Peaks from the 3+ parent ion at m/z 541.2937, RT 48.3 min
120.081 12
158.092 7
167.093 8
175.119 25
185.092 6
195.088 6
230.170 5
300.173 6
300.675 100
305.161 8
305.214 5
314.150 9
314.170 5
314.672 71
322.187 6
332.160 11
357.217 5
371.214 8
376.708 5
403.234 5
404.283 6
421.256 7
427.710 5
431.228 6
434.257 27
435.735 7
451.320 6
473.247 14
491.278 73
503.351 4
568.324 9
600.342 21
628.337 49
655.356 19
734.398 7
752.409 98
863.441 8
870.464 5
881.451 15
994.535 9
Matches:
1. (+304.21)-EGHLEPSFVFR, high, 99%
Modified residues: a TMTpro tag on the N-terminus
Theoretical neutral mass: 1620.8585 Da
Explained intensity: 77%
Backbone bonds with an ion: 10 of 10
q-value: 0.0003
Organism: Rattus norvegicus
Neutral mass: 1620.859 Da
Marked peaks: 175.119 = y1; 322.187 = y2; 421.256 = y3; 568.324 = y4; 655.356 = y5; 752.409 = y6; 376.708 = y6++; 881.451 = y7; 994.535 = y8; 434.257 = b1; 491.278 = b2; 628.337 = b3; 314.672 = b3++; 371.214 = b4++; 870.464 = b5; 435.735 = b5++; 158.092 = y1-NH3; 305.161 = y2-NH3; 734.398 = y6-H2O; 863.441 = y7-H2O; 600.342 = a3; 167.093 = internal GH-CO; 185.092 = internal PS; 195.088 = internal GH; 314.150 = internal PSF-H2O; 332.160 = internal PSF; 431.228 = internal PSFV; 120.081 = imm(F); 305.214 = whole tag

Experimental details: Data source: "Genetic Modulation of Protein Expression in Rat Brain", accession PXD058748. The sample was obtained from Rattus norvegicus. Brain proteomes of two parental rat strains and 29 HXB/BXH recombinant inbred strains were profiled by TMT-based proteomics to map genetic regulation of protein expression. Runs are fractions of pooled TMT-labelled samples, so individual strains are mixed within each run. Sample conditions: material: whole brain. Digestion: trypsin. Peptides were fragmented with HCD and the spectra were recorded on Orbitrap Fusion.